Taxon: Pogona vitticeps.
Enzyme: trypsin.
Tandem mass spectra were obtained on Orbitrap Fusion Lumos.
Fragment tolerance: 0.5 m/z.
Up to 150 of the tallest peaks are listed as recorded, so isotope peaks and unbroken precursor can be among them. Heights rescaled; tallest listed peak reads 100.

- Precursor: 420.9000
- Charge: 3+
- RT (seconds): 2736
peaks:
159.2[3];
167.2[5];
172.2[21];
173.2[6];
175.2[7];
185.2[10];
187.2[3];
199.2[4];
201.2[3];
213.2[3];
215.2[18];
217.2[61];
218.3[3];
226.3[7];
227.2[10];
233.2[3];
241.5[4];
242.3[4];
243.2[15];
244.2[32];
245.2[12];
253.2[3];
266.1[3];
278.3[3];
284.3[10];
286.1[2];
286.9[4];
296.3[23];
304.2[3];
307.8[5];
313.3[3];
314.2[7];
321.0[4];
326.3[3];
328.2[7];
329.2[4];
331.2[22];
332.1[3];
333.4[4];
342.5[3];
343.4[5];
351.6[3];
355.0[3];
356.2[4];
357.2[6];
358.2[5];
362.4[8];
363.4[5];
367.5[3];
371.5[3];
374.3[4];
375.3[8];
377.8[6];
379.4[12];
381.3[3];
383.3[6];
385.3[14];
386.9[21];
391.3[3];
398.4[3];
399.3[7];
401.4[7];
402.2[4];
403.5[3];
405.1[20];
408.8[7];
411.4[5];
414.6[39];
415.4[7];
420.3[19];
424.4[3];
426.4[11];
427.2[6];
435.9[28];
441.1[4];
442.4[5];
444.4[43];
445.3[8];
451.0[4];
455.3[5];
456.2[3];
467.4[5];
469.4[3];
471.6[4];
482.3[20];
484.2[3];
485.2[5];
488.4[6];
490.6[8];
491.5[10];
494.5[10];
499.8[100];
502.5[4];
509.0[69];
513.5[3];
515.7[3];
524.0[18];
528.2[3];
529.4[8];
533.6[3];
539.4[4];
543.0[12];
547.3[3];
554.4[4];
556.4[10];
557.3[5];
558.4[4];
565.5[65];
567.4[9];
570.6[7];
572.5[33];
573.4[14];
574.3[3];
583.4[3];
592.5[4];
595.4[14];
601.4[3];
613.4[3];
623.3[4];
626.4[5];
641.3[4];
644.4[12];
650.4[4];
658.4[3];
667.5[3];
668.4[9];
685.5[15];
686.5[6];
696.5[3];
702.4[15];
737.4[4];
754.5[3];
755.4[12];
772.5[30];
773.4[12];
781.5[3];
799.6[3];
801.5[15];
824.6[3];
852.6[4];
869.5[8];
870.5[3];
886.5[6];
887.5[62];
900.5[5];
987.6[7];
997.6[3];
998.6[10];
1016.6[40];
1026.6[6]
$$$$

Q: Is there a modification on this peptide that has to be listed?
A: Negative.

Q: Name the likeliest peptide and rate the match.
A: {"MIEDSLKLSPK": "very strong"}

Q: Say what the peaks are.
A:
m/z 217.2: a2
m/z 227.2: y2-NH3 or b2-H2O
m/z 244.2: y2
m/z 331.2: y3
m/z 374.3: b3
m/z 386.9: y7²⁺
m/z 426.4: y4-H2O
m/z 444.4: y4 or y8²⁺
m/z 509.0: y9²⁺
m/z 556.4: y10-H2O²⁺
m/z 565.5: y10²⁺
m/z 572.5: y5
m/z 573.4: y5 isotope
m/z 668.4: y6-NH3
m/z 685.5: y6
m/z 686.5: y6 isotope
m/z 772.5: y7
m/z 773.4: y7 isotope
m/z 869.5: y8-H2O
m/z 870.5: y8-H2O isotope
m/z 887.5: y8
m/z 998.6: y9-H2O
m/z 1016.6: y9

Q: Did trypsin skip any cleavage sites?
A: 1, on the C-terminal side of K7.